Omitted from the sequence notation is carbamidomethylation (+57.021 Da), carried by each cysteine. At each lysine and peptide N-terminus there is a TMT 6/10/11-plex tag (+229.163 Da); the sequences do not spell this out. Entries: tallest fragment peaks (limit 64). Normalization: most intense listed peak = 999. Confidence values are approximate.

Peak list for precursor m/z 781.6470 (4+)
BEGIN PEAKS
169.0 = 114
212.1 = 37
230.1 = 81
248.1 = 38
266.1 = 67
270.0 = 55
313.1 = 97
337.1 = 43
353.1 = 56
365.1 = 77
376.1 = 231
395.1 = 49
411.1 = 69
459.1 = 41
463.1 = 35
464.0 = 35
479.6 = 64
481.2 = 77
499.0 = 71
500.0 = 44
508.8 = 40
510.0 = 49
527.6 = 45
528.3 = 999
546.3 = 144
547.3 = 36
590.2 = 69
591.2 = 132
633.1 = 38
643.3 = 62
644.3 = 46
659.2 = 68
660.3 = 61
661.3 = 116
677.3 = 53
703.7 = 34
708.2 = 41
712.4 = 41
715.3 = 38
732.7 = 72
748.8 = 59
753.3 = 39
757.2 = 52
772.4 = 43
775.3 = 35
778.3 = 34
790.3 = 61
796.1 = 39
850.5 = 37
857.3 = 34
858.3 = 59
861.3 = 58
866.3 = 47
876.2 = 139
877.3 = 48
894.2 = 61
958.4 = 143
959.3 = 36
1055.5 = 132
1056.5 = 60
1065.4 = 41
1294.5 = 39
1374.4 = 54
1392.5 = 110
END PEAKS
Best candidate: not identified
Measured neutral mass: 3122.559 Da

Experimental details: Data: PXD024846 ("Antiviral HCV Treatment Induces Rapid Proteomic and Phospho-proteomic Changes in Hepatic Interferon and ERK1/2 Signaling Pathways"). Material from Homo sapiens was analysed. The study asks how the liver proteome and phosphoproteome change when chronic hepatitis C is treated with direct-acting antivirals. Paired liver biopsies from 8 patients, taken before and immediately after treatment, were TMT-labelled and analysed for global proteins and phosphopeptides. The sample: material: liver biopsy; clinical group: chronic hepatitis C virus infection; treatment: before and after direct-acting antiviral therapy mixed in TMT plex. Spectrometer: Orbitrap Fusion. Fragment m/z values are accurate only to about 0.5.